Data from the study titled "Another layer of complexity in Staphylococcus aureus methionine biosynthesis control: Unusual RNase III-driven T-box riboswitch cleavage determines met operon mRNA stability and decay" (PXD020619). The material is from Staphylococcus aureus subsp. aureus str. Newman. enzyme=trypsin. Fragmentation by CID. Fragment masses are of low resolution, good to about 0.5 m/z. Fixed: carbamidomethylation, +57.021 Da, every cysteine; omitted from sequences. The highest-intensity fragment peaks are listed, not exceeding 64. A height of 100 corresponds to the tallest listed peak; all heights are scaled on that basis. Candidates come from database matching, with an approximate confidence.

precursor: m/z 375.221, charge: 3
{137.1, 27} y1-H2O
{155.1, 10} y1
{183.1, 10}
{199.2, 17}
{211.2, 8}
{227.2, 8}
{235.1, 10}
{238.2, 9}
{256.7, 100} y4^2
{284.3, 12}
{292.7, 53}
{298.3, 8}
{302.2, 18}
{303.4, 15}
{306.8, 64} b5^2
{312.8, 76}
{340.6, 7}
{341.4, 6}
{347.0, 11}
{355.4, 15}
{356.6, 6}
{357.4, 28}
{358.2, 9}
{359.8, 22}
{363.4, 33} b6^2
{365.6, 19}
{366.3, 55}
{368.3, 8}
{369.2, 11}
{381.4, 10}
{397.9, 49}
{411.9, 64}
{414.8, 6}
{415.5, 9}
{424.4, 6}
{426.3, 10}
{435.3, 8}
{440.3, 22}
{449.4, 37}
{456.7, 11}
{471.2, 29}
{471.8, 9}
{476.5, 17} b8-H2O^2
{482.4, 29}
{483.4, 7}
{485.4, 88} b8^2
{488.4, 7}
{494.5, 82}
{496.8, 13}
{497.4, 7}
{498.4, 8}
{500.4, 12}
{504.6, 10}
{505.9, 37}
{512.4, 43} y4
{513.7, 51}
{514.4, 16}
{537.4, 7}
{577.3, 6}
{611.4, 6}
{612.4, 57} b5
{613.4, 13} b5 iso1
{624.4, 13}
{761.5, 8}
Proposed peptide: HLM[+15.9949]TIILMK[+8.0142]
Conf.: fair, 65%
Alternatives: other (speculative, 35%)